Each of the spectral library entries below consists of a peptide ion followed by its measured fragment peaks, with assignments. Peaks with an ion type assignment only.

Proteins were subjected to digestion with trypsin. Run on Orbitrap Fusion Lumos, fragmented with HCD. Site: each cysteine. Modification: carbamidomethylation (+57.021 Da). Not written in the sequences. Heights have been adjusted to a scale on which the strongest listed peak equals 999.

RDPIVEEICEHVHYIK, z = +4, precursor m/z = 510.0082
201.122 64 int. VE-CO
229.117 67 int. VE
231.096 41 int. EE-CO
241.080 57 int. EE-H2O
259.091 136 int. EE
260.195 113 y2
272.134 288 b2
301.127 66 int. HY
358.158 62 int. VEE
369.186 413 b3
423.258 127 y3
454.275 549 a4
482.269 999 b4
526.203 40 int. CEHV
543.260 209 y8^2
553.343 163 a5
560.315 188 y4
581.337 285 b5
599.803 109 y9^2
600.304 156 y9^2 M+1
621.290 40 b10^2
655.318 89 y10-H2O^2
659.383 102 y5
664.323 117 y10^2
710.378 98 b6
719.838 165 y11-H2O^2
728.843 204 y11^2
778.374 77 y12^2
796.441 86 y6
839.423 46 b7
925.480 49 y7
1085.512 160 y8
1327.636 37 y10
How sure: 99%

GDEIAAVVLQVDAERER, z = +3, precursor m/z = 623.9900
173.054 148 b2
175.117 139 y1
242.149 70 int. LQ
302.096 236 b3
558.290 155 y9^2
607.824 151 y10^2
608.324 173 y10^2 M+1
657.358 257 y11^2
660.333 70 y5
692.877 461 y12^2
728.394 999 y13^2
784.933 144 y14^2
849.457 82 y15^2
How sure: 99%

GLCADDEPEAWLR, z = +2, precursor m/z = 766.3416
133.042 327 immonium C(cam)
232.074 299 int. CA
288.202 538 y2
347.098 242 int. CAD
771.411 999 y6
900.453 617 y7
1015.479 588 y8
1130.506 764 y9
1201.541 782 y10
How sure: 99%

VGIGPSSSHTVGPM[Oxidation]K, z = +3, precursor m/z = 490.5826
129.101 310 a2
130.086 139 y1-NH3
147.112 198 y1
157.096 152 b2
228.133 73 int. GIG
230.149 185 y2-CH4SO
276.135 76 y2-H2O
294.147 184 y2
327.201 116 b4
384.222 235 y4-CH4SO
391.199 141 y3
448.221 380 y4
480.232 81 y9^2
483.290 101 y5-CH4SO
523.747 110 y10^2
540.275 343 b12^2
547.288 141 y5
563.269 84 y11-H2O^2
568.785 812 y12-CH4SO^2
572.274 419 y11^2
584.337 140 y6-CH4SO
591.779 223 y12-H2O^2
600.784 999 y12^2
648.333 183 y6
653.835 110 y14-CH4SO^2
685.836 139 y14^2
721.395 101 y7-CH4SO
785.390 151 y7
808.424 118 y8-CH4SO
872.427 126 y8
895.456 152 y9-CH4SO
959.457 187 y9
982.487 197 y10-CH4SO
1046.484 187 y10
1136.559 79 y12-CH4SO
1200.557 79 y12
How sure: 99%